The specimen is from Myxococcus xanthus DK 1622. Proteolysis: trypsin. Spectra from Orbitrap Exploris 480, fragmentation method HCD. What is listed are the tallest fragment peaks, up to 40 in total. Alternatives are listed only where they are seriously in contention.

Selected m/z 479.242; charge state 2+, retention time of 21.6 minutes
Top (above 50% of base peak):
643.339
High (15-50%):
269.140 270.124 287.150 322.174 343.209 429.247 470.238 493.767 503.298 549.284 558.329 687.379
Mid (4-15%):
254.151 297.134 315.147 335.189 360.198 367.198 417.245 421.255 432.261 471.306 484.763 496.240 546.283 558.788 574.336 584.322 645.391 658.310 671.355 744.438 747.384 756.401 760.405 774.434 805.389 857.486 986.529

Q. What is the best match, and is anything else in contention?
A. QWPELER
Posterior probability: 0.95

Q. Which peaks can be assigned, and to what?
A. 417.245 is y3, 546.283 is y4, 643.339 is y5, 322.174 is y5++, 315.147 is b2, 297.134 is b2-H2O, 287.150 is a2, 470.238 is parent-H2O++
Probably co-isolated: KVGFAANIEEGLESKPAR, 4+, precursor 479.76. Ions: 343.209 is y3, 432.261 is b4, 471.306 is y4, 503.298 is b5, 574.336 is b6, 687.379 is y6, 857.486 is y8, 986.529 is y9